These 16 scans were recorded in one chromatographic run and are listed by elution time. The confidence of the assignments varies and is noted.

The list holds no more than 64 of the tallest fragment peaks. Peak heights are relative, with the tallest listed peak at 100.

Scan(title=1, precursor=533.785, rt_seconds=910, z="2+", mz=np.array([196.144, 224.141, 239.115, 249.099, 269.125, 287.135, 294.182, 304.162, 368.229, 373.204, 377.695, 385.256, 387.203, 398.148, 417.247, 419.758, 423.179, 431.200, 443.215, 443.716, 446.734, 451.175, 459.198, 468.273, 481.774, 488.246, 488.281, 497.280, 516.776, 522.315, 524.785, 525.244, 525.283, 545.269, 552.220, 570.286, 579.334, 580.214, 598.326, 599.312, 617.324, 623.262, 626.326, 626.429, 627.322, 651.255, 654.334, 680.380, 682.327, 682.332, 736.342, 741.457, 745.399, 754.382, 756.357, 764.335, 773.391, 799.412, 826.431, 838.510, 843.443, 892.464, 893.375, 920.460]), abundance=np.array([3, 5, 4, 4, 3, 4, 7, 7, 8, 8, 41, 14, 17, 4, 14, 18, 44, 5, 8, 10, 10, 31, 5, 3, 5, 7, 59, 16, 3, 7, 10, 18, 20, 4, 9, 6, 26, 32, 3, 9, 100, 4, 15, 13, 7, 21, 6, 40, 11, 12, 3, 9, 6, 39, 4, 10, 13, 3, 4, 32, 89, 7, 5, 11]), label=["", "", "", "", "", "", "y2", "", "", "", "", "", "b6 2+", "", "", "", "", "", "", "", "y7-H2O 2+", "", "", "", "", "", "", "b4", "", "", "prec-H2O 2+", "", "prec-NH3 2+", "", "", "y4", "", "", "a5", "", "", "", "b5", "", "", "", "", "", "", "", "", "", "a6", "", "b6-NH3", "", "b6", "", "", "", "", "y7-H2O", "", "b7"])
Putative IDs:
#1 RKPDEFFK - 0.90

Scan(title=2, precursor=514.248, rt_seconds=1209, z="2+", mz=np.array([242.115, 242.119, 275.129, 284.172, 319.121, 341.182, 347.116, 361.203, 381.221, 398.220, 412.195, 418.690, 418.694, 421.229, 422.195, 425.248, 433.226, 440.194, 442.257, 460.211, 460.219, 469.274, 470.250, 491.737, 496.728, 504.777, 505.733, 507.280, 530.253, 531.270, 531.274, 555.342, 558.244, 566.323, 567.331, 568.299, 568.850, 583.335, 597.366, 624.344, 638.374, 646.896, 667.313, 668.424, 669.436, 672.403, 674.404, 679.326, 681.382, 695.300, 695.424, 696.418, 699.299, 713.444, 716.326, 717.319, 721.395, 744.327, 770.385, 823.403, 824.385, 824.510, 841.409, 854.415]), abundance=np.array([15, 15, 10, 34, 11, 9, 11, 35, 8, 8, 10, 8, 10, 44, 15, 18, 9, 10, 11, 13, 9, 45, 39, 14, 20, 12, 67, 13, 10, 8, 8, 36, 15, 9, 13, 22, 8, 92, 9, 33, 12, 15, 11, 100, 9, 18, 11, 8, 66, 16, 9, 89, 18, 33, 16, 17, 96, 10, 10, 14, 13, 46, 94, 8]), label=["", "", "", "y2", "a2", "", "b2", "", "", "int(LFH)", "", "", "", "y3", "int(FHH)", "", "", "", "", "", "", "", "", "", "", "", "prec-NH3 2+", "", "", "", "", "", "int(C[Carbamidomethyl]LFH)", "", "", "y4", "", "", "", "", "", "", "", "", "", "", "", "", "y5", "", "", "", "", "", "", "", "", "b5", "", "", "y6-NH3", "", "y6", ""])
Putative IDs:
#1 WC[Carbamidomethyl]LFHHK - 0.99

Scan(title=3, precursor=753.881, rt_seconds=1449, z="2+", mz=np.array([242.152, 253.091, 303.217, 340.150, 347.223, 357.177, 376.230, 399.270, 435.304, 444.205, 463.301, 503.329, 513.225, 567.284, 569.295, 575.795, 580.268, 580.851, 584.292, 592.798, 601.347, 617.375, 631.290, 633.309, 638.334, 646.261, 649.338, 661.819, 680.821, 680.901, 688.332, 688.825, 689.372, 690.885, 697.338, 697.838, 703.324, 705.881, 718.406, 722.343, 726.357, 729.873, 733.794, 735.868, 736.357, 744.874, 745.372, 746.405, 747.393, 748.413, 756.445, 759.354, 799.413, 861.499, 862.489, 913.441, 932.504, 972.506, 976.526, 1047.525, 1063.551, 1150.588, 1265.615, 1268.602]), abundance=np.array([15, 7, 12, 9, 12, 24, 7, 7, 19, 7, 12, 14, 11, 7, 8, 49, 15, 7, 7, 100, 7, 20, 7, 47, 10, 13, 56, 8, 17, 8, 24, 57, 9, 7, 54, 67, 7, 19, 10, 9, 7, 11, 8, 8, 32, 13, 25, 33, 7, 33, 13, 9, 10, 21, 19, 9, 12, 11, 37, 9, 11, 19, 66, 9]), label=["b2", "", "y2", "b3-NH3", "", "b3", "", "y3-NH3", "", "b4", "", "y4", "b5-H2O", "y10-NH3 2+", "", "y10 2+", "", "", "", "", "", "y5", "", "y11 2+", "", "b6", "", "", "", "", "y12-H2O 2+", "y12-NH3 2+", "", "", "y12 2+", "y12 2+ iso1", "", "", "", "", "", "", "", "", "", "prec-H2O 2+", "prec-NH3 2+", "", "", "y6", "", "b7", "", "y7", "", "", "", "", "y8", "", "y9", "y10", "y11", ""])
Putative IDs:
#1 IQDSSDLMNSIKR - 0.99

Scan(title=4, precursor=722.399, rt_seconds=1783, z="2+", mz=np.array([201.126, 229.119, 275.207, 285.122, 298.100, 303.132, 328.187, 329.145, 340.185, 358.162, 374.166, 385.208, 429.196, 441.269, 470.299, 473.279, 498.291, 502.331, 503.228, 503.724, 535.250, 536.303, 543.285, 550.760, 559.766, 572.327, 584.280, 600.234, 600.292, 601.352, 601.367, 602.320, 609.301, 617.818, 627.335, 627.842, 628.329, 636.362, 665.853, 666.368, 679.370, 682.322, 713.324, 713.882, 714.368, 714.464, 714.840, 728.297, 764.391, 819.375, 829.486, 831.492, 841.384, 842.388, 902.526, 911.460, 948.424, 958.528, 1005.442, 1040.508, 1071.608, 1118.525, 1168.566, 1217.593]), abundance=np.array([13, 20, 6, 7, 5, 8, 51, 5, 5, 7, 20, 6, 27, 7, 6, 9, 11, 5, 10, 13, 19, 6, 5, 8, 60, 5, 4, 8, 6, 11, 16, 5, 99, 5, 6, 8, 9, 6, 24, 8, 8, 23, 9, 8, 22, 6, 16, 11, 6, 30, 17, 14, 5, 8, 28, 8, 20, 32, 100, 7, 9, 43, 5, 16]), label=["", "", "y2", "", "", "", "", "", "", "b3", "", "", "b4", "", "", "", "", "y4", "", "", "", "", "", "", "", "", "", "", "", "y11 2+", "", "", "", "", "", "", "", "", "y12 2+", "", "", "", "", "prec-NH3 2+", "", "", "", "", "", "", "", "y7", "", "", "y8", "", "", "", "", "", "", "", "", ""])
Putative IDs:
#1 IEDAIASLENIKK - 0.90
Likely also present: DIVLGEHFEQMK, 2+, precursor 723.35. Ions: 229.12 is b2, 328.19 is b3, 441.27 is b4, 498.29 is b5, 535.25 is y4, 627.34 is b6, 682.32 is y5, 764.39 is b7, 819.38 is y6, 911.46 is b8, 948.42 is y7, 1005.44 is y8, 1118.53 is y9, 1217.59 is y10

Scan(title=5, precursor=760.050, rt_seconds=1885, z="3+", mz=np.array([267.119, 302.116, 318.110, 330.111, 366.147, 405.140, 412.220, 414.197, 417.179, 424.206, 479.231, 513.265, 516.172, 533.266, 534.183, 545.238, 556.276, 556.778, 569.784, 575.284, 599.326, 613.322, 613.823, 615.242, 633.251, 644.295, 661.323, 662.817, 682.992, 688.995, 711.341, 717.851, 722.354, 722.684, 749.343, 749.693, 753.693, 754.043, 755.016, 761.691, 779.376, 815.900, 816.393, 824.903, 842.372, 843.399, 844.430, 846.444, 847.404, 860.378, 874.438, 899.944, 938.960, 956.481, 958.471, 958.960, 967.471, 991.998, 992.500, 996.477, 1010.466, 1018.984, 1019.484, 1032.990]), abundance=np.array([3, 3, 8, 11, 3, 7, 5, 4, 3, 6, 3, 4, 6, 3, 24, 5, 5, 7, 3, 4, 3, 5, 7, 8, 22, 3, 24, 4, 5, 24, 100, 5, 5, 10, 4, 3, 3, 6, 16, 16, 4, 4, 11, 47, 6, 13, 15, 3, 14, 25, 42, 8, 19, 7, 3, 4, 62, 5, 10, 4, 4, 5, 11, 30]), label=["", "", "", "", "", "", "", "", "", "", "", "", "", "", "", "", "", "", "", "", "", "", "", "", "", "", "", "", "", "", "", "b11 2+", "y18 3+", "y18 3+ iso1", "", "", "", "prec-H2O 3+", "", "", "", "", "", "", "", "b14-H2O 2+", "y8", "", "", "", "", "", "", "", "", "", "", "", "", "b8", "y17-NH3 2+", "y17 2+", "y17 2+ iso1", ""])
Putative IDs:
#1 LKDNNYTFYFKPGDVVTEK - 0.60
#2 something else - 0.40
Likely also present: DTMGEVQVPADKYWGAQTER, 3+, precursor 761.02. Ions: 533.27 is y4, 534.18 is b5, 633.25 is b6, 661.32 is y6, 847.40 is y7, 860.38 is b8

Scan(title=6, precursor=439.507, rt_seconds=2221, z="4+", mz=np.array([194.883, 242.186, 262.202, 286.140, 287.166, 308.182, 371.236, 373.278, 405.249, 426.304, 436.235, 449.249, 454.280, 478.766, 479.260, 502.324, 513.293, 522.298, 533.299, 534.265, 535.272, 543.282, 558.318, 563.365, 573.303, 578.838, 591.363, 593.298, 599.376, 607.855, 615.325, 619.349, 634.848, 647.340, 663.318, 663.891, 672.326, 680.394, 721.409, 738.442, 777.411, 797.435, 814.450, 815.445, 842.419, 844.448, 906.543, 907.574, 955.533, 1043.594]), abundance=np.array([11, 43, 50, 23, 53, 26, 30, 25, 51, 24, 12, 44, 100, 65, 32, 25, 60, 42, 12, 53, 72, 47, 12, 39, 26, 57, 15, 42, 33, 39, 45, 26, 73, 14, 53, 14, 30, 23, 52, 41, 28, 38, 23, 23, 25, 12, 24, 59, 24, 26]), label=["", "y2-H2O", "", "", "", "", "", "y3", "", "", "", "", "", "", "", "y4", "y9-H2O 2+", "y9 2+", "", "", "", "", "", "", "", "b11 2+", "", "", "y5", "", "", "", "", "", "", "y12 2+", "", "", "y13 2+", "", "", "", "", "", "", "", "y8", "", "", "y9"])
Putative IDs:
#1 TVIDLGIHGLHPELIK - 0.80
#2 TVIELGVHGLHPELIK - 0.05
The evidence is split between these peptides.

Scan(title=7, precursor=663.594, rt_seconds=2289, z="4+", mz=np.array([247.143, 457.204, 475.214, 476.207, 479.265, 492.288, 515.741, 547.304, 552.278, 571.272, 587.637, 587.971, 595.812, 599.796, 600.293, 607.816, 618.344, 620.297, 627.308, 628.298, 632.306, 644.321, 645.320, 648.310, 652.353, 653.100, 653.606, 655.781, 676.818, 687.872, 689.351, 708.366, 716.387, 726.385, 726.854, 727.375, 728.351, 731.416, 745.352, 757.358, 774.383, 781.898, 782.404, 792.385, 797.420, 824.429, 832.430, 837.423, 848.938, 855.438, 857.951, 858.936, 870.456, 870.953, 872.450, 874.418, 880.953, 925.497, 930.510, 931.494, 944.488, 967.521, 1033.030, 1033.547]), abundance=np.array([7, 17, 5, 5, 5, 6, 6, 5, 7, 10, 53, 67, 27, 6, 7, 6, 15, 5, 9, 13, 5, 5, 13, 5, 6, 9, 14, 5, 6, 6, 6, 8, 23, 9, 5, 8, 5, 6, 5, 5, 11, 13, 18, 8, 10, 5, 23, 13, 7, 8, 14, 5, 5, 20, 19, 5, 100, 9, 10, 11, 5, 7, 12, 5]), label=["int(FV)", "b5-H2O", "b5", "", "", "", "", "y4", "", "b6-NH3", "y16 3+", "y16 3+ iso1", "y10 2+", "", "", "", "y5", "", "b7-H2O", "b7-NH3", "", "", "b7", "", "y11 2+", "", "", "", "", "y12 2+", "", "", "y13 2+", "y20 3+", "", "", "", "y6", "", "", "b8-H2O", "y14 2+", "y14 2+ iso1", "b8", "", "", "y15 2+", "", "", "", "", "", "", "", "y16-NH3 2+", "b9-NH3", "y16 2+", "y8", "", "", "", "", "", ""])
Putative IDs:
#1 TANSTIGFVPTMGALHQGHLALMQR - 0.99

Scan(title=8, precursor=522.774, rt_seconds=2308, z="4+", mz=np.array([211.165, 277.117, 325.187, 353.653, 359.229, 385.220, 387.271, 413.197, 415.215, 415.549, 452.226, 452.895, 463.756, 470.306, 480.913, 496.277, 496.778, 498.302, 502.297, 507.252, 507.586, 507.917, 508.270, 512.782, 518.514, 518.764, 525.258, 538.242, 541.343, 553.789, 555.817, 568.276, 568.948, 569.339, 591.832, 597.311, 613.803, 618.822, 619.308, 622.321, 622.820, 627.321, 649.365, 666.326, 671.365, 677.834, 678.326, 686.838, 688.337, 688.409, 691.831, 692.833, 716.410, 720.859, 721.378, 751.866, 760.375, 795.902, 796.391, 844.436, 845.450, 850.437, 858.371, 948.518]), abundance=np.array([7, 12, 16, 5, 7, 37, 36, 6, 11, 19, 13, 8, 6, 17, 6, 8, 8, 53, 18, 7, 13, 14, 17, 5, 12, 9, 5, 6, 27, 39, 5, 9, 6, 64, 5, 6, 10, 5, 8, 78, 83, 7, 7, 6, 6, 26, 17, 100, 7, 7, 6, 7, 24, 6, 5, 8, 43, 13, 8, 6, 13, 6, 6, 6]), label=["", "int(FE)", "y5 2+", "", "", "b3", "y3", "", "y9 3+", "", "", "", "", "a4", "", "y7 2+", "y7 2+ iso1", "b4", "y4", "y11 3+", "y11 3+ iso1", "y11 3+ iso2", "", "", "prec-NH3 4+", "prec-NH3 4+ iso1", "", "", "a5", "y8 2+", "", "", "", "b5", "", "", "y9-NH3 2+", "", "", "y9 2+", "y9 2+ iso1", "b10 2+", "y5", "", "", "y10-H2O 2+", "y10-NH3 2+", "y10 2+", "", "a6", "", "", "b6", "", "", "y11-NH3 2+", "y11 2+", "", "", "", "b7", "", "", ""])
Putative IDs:
#1 RVELAFEHDRWFDLVR - 0.99

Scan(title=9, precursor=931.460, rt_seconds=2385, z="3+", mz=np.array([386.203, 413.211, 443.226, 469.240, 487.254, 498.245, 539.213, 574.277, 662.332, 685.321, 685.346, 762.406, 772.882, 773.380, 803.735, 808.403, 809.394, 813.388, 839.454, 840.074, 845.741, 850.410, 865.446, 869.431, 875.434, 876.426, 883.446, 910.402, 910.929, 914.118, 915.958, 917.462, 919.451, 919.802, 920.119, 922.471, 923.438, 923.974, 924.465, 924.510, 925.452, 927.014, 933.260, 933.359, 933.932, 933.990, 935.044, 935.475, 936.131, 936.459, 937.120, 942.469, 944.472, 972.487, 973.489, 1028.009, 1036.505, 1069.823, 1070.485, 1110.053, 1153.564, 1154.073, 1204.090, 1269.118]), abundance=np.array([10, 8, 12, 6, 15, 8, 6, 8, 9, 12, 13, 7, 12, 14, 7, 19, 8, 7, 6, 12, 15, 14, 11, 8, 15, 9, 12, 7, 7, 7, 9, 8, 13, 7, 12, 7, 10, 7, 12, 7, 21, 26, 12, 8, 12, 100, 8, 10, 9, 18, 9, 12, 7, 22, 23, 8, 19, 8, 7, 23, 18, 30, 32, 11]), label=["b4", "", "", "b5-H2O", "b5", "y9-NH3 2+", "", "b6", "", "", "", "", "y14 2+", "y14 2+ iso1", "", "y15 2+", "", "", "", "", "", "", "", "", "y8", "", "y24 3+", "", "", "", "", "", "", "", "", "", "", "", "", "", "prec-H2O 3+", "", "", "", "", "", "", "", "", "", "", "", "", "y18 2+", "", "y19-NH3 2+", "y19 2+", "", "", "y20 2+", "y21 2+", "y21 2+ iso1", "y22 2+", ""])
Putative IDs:
#1 GSLQTSFQNTIATVQFGHPASNSFPR - 0.90

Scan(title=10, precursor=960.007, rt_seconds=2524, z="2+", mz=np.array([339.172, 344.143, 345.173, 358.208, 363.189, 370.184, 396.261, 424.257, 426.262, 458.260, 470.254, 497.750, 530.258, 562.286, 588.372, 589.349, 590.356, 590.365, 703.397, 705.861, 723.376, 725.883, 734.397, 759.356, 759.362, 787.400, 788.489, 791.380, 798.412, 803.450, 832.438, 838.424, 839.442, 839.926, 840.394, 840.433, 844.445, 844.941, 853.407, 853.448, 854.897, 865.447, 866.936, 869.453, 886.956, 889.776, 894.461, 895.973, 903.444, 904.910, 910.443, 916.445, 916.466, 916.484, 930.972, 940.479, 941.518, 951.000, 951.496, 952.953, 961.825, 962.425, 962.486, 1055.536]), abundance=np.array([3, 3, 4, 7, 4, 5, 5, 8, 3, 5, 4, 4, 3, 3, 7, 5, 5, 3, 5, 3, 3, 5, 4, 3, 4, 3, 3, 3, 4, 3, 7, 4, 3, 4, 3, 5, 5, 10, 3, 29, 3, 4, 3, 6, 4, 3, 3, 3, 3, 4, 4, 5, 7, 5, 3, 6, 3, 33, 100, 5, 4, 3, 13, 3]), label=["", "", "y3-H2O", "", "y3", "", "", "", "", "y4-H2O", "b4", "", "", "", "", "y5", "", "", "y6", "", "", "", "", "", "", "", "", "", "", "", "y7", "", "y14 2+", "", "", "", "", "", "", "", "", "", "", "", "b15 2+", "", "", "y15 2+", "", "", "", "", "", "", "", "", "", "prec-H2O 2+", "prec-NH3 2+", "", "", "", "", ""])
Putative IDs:
#1 QLIDFKNEVENLIESK - 0.99

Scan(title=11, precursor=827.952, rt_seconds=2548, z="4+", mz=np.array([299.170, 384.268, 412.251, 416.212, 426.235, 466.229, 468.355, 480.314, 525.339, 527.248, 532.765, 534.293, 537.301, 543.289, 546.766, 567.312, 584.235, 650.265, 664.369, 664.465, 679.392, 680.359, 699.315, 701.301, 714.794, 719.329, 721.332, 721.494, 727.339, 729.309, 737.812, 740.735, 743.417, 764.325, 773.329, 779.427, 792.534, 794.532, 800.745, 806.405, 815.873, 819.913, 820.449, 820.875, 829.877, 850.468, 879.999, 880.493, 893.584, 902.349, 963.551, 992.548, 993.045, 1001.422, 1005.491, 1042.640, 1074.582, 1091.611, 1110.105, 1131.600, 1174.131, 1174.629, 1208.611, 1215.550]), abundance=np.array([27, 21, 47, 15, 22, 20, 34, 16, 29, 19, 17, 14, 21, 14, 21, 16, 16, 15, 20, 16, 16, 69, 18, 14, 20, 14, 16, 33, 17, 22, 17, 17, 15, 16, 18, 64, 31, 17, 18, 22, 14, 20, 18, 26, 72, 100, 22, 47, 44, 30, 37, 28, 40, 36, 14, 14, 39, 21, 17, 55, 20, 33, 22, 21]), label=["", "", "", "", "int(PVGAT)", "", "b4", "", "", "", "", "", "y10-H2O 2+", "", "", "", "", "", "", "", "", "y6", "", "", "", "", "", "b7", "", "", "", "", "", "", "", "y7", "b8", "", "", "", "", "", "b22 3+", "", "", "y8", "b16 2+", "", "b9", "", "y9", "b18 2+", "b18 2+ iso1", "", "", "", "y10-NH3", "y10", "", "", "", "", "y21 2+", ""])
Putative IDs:
#1 KIILPVGATPTDYNKFPQYAQIAVFDIASK - 0.90

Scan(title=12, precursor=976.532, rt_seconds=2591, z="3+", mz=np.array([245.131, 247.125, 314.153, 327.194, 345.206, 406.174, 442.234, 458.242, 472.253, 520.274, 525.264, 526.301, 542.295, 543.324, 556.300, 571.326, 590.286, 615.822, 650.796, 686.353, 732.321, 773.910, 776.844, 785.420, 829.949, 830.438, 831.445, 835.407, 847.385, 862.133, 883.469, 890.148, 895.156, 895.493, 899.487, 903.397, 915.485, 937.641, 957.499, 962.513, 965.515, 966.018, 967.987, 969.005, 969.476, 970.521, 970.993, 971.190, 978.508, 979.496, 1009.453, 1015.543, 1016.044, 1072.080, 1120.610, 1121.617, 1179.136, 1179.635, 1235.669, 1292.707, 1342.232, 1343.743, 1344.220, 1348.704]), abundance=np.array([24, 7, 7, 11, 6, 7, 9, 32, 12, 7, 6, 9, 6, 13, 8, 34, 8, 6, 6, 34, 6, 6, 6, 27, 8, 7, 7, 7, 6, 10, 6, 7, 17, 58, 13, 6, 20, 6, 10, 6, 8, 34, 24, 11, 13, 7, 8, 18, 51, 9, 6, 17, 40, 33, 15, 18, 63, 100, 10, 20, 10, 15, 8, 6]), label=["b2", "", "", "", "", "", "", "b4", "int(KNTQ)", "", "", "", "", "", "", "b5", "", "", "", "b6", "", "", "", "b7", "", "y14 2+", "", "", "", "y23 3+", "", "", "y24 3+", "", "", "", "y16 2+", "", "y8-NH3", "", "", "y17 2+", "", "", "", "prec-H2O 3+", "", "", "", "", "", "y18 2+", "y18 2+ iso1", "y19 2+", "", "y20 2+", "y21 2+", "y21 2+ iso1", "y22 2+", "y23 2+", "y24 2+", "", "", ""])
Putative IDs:
#1 MLVNIDVLVTGLNNTLDKNTQENLKK - 0.90

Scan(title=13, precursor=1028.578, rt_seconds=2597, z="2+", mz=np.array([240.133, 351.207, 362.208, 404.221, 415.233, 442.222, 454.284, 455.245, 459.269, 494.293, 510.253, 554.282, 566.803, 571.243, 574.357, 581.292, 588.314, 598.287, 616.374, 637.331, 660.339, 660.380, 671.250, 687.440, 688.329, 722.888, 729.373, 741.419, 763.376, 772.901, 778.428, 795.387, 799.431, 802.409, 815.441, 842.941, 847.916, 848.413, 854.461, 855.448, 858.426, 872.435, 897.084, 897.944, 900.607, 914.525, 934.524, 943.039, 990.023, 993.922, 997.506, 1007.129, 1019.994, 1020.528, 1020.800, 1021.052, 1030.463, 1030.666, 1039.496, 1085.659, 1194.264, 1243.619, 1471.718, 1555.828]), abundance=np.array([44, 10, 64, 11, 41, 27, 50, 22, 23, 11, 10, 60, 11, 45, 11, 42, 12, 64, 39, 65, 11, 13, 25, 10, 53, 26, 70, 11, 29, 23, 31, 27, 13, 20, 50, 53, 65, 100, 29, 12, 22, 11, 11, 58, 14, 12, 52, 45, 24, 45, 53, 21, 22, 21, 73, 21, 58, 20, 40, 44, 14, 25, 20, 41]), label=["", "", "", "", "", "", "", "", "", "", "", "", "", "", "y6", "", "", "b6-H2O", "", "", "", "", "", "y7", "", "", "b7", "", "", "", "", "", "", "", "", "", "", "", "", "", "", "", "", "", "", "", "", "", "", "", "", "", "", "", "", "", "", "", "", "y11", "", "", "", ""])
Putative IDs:
#1 TAKGEEILEADIVLSAVGIK - 0.60
#2 something else - 0.40

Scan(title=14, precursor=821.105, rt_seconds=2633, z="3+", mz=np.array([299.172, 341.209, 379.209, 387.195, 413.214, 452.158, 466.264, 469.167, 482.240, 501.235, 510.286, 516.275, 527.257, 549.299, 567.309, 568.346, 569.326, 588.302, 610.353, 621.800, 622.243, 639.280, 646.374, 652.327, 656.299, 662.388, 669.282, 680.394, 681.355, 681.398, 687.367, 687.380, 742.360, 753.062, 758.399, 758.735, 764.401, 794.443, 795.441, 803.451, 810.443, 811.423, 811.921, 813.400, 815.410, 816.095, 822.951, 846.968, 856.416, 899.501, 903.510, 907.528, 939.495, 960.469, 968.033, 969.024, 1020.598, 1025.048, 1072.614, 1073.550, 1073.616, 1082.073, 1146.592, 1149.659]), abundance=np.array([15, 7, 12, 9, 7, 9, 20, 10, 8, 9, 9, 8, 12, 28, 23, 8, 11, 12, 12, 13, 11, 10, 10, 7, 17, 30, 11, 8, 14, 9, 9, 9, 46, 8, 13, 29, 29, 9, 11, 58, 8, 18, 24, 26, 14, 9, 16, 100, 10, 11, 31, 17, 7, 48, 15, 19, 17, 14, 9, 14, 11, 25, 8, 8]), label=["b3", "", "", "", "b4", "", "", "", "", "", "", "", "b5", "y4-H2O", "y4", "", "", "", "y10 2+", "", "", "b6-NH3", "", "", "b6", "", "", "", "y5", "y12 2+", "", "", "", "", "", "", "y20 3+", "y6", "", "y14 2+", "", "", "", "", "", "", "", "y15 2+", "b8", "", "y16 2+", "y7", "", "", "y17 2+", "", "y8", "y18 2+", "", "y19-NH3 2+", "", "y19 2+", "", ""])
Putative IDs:
#1 AVQNNEISPFAAAQLLLNEYKK - 0.99

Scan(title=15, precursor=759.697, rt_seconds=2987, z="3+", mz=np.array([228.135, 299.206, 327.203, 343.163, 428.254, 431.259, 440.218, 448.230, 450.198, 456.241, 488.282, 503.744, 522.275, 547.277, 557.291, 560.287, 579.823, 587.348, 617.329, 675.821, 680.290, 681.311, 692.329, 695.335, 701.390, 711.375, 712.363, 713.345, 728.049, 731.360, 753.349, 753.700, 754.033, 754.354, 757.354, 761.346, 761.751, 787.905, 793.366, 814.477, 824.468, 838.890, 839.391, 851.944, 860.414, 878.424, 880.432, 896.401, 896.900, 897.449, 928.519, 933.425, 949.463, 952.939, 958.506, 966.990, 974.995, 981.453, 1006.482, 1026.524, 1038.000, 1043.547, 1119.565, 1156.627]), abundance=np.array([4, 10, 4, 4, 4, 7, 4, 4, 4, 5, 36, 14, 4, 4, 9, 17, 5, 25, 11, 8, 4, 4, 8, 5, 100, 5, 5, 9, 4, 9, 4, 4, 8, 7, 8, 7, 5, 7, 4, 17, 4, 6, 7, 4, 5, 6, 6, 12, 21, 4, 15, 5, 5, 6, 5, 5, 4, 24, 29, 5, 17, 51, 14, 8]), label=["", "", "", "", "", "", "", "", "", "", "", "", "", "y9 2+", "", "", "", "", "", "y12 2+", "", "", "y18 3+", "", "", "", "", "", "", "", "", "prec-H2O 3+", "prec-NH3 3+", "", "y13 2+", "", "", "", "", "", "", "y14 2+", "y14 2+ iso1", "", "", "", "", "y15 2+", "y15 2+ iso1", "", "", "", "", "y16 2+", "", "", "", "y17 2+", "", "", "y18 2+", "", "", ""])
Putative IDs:
#1 TTLGLDYYAGEGHSYTPIYR - 0.90
Likely also present: VAGVTESSFQLIDNINVGGQVK, 3+, precursor 759.07. Ions: 228.14 is b3, 327.20 is b4, 431.26 is y4, 488.28 is y5, 557.29 is b6, 587.35 is y6, 701.39 is y7, 731.36 is b8, 814.48 is y8, 878.42 is b9, 928.52 is y9, 1006.48 is b10, 1043.55 is y10, 1119.57 is b11, 1156.63 is y11

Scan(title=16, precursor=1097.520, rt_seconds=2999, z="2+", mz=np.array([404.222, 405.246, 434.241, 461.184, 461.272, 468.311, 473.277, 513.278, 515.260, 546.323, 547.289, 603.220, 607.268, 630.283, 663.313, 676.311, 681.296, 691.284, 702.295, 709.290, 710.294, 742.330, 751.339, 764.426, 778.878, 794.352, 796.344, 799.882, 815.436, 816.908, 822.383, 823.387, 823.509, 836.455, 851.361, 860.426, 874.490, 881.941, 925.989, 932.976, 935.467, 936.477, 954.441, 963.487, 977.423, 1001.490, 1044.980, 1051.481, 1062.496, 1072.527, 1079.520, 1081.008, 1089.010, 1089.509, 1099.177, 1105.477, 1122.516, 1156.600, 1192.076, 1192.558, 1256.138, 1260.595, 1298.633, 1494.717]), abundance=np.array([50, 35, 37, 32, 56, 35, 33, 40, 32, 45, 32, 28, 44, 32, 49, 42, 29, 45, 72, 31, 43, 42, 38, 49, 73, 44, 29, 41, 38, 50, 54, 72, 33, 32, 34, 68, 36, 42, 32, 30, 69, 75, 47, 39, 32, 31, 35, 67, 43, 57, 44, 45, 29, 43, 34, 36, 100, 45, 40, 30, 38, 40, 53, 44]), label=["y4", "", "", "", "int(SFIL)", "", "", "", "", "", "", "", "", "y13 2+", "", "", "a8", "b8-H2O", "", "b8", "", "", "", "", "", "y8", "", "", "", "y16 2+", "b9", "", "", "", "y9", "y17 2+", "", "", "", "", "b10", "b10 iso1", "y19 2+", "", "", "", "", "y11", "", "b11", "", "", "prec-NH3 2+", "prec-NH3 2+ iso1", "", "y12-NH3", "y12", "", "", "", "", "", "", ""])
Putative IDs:
#1 ATGGGMSFILHASIGGSMDAASR - 0.99

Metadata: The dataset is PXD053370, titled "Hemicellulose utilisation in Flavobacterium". Derived from Flavobacterium sp. F52. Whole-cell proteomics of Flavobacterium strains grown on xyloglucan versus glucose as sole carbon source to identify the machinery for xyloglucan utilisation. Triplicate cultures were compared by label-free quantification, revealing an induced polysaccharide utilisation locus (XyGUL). The sample: strain: DSM2064 (UW101); material: whole cells; medium: minimal A medium with xyloglucan. For digestion, trypsin was used. The peptides were measured on Orbitrap Fusion.